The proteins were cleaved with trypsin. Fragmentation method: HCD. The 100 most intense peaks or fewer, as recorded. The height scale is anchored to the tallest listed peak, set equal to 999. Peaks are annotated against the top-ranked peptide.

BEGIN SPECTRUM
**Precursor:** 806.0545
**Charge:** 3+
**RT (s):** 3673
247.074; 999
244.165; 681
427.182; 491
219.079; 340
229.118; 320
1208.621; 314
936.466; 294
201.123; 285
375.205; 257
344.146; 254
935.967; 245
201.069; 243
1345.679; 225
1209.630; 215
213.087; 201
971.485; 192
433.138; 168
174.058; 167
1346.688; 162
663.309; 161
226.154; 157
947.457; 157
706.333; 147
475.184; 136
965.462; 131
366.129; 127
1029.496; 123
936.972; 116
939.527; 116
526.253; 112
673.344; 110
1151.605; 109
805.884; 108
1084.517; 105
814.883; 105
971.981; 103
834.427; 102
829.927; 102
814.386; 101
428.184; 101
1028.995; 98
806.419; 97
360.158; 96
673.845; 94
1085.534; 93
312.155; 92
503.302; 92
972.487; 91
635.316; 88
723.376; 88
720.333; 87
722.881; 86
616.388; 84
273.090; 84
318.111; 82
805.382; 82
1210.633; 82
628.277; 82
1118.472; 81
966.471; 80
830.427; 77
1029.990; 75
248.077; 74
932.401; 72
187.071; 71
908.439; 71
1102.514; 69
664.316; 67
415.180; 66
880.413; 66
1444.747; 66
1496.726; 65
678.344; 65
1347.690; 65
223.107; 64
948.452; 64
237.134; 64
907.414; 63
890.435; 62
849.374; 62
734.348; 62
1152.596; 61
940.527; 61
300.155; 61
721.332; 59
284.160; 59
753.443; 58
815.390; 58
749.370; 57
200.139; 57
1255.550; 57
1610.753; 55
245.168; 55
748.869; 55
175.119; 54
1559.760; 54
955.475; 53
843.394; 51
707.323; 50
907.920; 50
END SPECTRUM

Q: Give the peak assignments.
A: 244.17: y2; 375.21: y3; 503.30: y4; 616.39: y5; 753.44: y6; 939.53: y7; 1151.61: y9; 1208.62: y10; 1345.68: y11; 673.34: y11 2+; 1444.75: y12; 722.88: y12 2+; 1559.76: y13; 829.93: y14 2+; 935.97: y16 2+; 971.49: y17 2+; 1029.00: y18 2+; 1085.53: y19 2+; 247.07: b2; 360.16: b3; 475.18: b4; 226.15: y2-H2O; 219.08: a2; 187.07: internal-DA; 201.12: internal-DI-CO; 213.09: internal-PD; 229.12: internal-DI; 237.13: internal-VH; 300.16: internal-IDA; 312.16: internal-PDV; 344.15: internal-DID; 415.18: internal-DIDA; 427.18: internal-PDVD; 526.25: internal-PDVDV; 663.31: internal-PDVDVH; 245.17: y2 isotope; 248.08: b2 isotope; 428.18: internal-PDVD isotope; 664.32: internal-PDVDVH isotope; 673.85: y11 2+ isotope; 723.38: y12 2+ isotope; 830.43: y14 2+ isotope; 936.47: y16 2+ isotope; 936.97: y16 2+ 2nd isotope; 940.53: y7 isotope; 971.98: y17 2+ isotope; 972.49: y17 2+ 2nd isotope; 1029.50: y18 2+ isotope; 1029.99: y18 2+ 2nd isotope; 1209.63: y10 isotope; 1210.63: y10 2nd isotope; 1346.69: y11 isotope; 1347.69: y11 2nd isotope

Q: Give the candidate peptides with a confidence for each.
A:
  MDIDAPDVDVHGPDWHLKMPK: secure, 99%

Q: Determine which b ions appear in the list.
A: b2, b3 and b4.

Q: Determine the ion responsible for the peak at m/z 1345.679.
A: m/z: 1345.679 | Ion: y11 | Description: the last 11 residues (HGPDWHLKMPK), charge 1+

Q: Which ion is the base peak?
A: For m/z 247.074, the assignment is b2: the first 2 residues (MD), charge 1+.